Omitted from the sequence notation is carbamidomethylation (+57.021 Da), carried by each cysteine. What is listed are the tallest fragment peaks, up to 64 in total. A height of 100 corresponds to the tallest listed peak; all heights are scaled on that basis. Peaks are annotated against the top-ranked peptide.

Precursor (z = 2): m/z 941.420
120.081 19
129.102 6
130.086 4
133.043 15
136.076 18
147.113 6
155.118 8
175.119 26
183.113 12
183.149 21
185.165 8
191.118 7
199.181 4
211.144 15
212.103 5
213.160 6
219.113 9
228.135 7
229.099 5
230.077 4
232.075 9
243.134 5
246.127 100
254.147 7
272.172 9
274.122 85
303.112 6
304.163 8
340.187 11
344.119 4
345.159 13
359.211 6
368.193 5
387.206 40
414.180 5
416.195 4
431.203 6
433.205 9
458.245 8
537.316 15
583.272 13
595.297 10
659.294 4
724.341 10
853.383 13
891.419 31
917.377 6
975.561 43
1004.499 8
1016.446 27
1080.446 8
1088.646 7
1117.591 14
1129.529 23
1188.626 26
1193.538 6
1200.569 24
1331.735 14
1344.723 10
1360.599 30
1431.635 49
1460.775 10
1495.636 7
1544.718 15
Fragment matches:
- 175.119: y1+
- 659.294: y4+
- 917.377: y6+
- 1080.446: y7+
- 1193.538: y8+
- 1495.636: y11+
- 274.122: b2+
- 387.206: b3+
- 458.245: b4+
- 595.297: y4-CH4SO+
- 724.341: y5-CH4SO+
- 853.383: y6-CH4SO+
- 1016.446: y7-CH4SO+
- 1129.529: y8-CH4SO+
- 1200.569: y9-CH4SO+
- 1360.599: y10-CH4SO+
- 1431.635: y11-CH4SO+
- 1544.718: y12-CH4SO+
- 133.043: a1+
- 246.127: a2+
- 359.211: a3+
- 303.112: int. ACA
- 345.159: int. IAC
- 416.195: int. IACA
- 120.081: immonium F
- 136.076: immonium Y
Assignment: CLIACALYEEFW(kyn)M(ox)R
Conf.: fairly confident, 85%
Other possibilities: other [doubtful, 15%]
Modifications: oxidation to kynurenine on W12 and oxidation on M13; Intensity explained: 59%; Cleavages seen: 8 of 13; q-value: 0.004

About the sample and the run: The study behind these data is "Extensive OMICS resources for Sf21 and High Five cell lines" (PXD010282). Species in the dataset: Spodoptera frugiperda and Trichoplusia ni. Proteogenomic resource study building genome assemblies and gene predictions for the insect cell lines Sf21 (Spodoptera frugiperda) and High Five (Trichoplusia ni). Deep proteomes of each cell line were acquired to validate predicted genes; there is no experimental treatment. Recorded for this sample: strain: Sf21; material: cells; extract: tryptic peptides, high pH reversed-phase prefractionated; method: MaxQuant Andromeda peak list, HCD FTMS. Cleaved with trypsin. These are deconvoluted peaks, so an ion of higher charge, the precursor included, can appear at its 1+ m/z.